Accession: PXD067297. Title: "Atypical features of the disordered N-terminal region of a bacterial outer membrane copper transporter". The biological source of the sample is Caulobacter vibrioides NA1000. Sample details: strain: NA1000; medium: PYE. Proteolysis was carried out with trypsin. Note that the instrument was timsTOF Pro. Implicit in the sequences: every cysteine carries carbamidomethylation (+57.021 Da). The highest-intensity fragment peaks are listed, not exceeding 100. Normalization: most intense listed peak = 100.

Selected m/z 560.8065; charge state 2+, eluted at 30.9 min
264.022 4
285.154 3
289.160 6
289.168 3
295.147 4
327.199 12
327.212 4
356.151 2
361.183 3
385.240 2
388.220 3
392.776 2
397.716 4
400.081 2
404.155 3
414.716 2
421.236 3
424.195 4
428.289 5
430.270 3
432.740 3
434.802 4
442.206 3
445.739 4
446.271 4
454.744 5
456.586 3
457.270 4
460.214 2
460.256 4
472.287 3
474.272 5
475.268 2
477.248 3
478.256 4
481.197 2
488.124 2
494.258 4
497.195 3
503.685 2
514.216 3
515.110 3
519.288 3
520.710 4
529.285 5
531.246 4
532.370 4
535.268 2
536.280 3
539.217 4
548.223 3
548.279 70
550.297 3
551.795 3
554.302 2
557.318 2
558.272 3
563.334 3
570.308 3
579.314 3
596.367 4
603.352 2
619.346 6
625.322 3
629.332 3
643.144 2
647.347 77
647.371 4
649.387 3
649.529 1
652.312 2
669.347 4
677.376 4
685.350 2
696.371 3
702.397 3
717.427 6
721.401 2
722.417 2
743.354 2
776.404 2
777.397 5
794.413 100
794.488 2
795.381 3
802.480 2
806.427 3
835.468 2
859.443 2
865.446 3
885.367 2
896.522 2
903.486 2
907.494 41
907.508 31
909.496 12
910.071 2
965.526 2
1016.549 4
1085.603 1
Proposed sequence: NVLFVATSNR (0.99)
Elemental formula: C49H81N15O15
Monoisotopic mass: 1119.6037 Da
Mass error: -4.6 ppm
Intensity explained: 54%
Cleavages seen: 6 of 9
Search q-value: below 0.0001
Species: Caulobacter vibrioides
Measured neutral mass: 1119.598 Da
Stretches of unproven order: N1-V2, T7-S8, N9-R10
Matched peaks: 289.160: y2; 477.248: y4; 548.279: y5; 647.347: y6; 794.413: y7; 397.716: y7 2+; 907.494: y8; 327.199: b3; 474.272: b4; 460.214: y4-NH3; 531.246: y5-NH3; 629.332: y6-H2O; 776.404: y7-H2O; 777.397: y7-NH3; 445.739: y8-NH3 2+; 551.795: parent-H2O 2+